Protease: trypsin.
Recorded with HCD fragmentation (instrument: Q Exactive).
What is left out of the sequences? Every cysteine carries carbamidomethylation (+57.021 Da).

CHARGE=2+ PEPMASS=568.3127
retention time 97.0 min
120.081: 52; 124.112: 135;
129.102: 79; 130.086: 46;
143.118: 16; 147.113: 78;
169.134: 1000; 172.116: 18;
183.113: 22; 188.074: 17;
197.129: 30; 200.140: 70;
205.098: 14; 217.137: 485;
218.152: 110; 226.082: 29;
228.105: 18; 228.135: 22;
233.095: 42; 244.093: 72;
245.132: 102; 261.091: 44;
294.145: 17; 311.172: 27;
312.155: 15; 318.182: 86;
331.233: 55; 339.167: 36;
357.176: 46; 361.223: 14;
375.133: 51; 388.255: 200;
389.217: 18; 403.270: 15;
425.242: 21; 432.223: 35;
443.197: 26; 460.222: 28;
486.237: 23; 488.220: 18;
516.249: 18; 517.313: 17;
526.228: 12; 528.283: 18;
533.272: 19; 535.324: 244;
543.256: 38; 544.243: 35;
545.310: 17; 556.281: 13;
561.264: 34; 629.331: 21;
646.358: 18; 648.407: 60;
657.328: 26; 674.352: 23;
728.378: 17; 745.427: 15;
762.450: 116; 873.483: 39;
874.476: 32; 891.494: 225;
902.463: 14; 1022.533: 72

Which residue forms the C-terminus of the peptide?
The residue is lysine (K).

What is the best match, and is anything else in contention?
LMENIFGLAK (99%)

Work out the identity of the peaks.
147.11,y1
218.15,y2
331.23,y3
388.26,y4
535.32,y5
648.41,y6
762.45,y7
891.49,y8
1022.53,y9
245.13,b2
488.22,b4
129.10,y1-18
130.09,y1-17
200.14,y2-18
745.43,y7-17
873.48,y8-18
217.14,a2
460.22,a4
205.10,int(FG)
226.08,int(EN-18)
228.14,int(NI)
233.10,int(ME-28)
244.09,int(EN)
261.09,int(ME)
318.18,int(IFG)
339.17,int(ENI-18)
357.18,int(ENI)
375.13,int(MEN)
389.22,int(FGLA)
432.22,int(NIFG)
120.08,imm F

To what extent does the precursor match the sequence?
The error is +0.1 ppm, given a calculated m/z of 568.3126.

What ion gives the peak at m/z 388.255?
Ion: y4. m/z: 388.255. Corresponds to the last 4 residues (GLAK), charge 1+.

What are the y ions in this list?
y1, y2, y3, y4, y5, y6, y7, y8 and y9.

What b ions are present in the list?
b2 and b4.